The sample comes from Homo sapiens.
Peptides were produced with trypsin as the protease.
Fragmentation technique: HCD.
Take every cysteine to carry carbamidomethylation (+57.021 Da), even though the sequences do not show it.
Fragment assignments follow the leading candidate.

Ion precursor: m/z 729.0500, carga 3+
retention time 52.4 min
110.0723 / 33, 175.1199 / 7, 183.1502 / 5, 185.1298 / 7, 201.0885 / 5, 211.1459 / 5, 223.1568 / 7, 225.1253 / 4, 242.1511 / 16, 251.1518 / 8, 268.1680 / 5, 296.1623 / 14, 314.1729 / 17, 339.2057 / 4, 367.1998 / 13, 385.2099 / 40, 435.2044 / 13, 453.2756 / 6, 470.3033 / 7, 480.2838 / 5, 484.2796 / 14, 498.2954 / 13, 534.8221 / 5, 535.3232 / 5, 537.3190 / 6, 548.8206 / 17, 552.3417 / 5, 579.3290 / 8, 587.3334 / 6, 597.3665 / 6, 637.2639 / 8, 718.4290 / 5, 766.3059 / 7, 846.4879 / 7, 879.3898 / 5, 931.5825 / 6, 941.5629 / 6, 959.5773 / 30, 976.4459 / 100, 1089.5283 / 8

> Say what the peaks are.
mz,ion
175.1199,y1 +R
435.2044,y3 +ME
637.2639,y5 +SD
766.3059,y6 +E
879.3898,y7 +L
976.4459,y8 +P
1089.5283,y9 +I
242.1511,b2 +IQ
579.3290,b5 +IHS
846.4879,b8 +PLG
959.5773,b9 +I
480.2838,b9 2+
548.8206,b10 2+ +H
225.1253,b2-NH3
941.5629,b9-H2O
931.5825,a9
183.1502,int PL-CO
211.1459,int PL
223.1568,int IH-CO
251.1518,int IH
268.1680,int PLG
453.2756,int IPLE
110.0723,imm H

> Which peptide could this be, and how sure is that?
{"IQIHSPLGIHIPLESDMER": 0.90}